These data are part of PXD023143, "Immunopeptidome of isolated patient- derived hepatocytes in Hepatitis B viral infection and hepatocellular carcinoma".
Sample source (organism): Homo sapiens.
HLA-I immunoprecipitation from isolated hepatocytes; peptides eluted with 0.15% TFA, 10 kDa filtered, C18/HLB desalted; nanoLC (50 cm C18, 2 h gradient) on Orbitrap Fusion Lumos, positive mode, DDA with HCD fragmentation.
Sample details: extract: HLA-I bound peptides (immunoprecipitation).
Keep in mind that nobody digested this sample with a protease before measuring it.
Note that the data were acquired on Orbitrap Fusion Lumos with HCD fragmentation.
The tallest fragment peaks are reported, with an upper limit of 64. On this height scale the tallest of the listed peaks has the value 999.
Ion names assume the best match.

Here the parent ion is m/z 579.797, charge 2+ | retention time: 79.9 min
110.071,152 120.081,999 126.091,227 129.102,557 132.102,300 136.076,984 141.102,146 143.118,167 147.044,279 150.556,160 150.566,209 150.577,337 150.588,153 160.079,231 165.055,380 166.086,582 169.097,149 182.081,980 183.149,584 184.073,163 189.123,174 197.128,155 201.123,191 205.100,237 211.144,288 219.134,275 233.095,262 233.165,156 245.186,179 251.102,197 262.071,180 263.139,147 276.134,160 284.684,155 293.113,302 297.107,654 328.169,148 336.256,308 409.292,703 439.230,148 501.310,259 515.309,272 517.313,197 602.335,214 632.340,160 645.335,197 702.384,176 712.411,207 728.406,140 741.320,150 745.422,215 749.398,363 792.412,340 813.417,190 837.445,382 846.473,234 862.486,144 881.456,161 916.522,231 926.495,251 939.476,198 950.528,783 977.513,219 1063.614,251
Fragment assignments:
120.081	immonium F
136.076	immonium Y
182.081	y1
297.107	y2
749.398	b6
233.095	b2
926.495	y7
205.100	a2
977.513	b8
602.335	b5
517.313	int. LKQF
813.417	y6
328.169	b3-H2O
862.486	b7
Putative peptide: MTLKQFLDY 99%
Modified residues: none
Monoisotopic mass: 1157.5791 Da
Cleavages seen: 6 of 8
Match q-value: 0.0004
From protein: Ubiquitin-like modifier-activating enzyme 1 (UBA1, P22314)
Protein positions: 970-978
Residues the ladder does not order: M1-T2, K4-Q5